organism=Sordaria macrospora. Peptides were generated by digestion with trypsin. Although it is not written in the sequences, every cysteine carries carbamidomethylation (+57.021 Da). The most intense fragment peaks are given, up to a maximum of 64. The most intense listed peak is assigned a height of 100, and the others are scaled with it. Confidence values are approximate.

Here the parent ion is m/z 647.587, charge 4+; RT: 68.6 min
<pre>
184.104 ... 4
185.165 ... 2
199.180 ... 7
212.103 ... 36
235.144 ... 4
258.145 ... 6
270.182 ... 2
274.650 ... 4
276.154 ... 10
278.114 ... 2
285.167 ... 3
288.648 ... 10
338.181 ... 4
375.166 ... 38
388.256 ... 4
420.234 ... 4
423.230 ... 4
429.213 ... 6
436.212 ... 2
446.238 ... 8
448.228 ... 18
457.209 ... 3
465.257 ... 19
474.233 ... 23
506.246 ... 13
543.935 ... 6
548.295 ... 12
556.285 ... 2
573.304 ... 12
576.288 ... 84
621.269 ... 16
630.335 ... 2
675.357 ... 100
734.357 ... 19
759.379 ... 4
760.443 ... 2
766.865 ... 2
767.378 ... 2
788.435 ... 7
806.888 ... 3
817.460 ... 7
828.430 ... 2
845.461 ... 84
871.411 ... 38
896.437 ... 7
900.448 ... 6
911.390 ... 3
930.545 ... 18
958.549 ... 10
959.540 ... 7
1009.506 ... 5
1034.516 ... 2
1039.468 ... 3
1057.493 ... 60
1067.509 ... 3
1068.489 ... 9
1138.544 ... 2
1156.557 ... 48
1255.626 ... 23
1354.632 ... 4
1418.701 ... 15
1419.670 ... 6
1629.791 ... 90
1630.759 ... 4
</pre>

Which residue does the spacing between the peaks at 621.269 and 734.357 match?
The gap amounts to 113.088; the matching residue is leucine or isoleucine (L/I) at residue mass 113.084.

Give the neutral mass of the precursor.
Taking the proton mass 1.00728 off the m/z and then multiplying by 4 gives 2586.319 Da.

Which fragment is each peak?
internal-PN 212.10
y2-H2O+ 258.15
internal-VIG 270.18
y2+ 276.15
internal-NY 278.11
b3+ 285.17
b5++ 288.65
b6++ 338.18
internal-PNY 375.17
a4+ 420.23
b8++ 423.23
y7++ 436.21
b4+ 448.23
internal-PNYV 474.23
y4+ 506.25
y13+++ 543.94
a5+ 548.30
internal-PNYVV 573.30
b5+ 576.29
y5+ 621.27
b6+ 675.36
y6+ 734.36
internal-PNYVVW 759.38
a7+ 760.44
y12++ 766.87
b7+ 788.44
y13-NH3++ 806.89
b8-NH3+ 828.43
b8+ 845.46
y7+ 871.41
y15++ 900.45
a9+ 930.55
b9+ 958.55
y8-H2O+ 1039.47
y8+ 1057.49
y9-H2O+ 1138.54
y9+ 1156.56
y10+ 1255.63
y11+ 1418.70
y13+ 1629.79

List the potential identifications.
RAGYQVIGLPNYVVWHIDTEEK (99%)